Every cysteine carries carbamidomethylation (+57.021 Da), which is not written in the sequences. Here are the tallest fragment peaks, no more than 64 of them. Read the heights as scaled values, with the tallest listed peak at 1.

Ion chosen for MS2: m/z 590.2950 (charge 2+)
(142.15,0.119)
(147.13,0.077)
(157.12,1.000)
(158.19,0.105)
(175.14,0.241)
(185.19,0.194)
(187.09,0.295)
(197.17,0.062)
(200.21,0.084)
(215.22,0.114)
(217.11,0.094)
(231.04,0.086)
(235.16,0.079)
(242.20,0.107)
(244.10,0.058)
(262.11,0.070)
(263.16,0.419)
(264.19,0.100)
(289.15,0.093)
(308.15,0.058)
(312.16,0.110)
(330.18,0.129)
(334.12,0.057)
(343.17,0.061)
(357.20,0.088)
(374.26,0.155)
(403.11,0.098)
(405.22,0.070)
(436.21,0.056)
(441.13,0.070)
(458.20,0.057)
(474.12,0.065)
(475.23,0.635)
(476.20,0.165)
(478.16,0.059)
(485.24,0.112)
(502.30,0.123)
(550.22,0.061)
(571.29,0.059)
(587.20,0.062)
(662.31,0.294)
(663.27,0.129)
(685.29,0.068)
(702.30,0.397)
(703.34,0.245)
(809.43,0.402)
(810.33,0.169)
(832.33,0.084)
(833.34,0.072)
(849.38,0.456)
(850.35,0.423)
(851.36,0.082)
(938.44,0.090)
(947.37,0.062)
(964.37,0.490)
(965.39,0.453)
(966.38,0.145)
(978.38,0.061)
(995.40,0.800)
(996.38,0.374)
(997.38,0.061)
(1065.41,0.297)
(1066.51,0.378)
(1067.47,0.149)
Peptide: AIGEFCQNLK
Certainty: 98%
Precursor error: +0.0 ppm; Share of listed intensity explained: 36%; Protein: Tryptophan synthase alpha chain (trpA, Q10W95); Protein positions: 252-261; Protein's organism: Trichodesmium erythraeum; Residues the ladder does not order: A1-I2, N8-L9
Identified fragments: {"y1 +K": 147.13, "y3 +NL": 374.26, "y4 +Q": 502.30, "y5 +C": 662.31, "y6 +F": 809.43, "y6(2+)": 405.22, "y7 +E": 938.44, "y8 +G": 995.40, "b2 +AI": 185.19, "b3 +G": 242.20, "y3-17": 357.20, "y4-17": 485.24, "y8-17": 978.38, "a2": 157.12, "a4": 343.17, "y5 13C": 663.27, "y6 13C": 810.33, "y8 13C": 996.38}

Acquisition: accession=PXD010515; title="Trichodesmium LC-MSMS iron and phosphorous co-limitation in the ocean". Sample origin: Trichodesmium erythraeum IMS101. The sample: strain: IMS101. Digestion of the proteins employed trypsin. Run on Orbitrap Fusion. Low-resolution MS/MS; allow 0.5 m/z on fragment masses.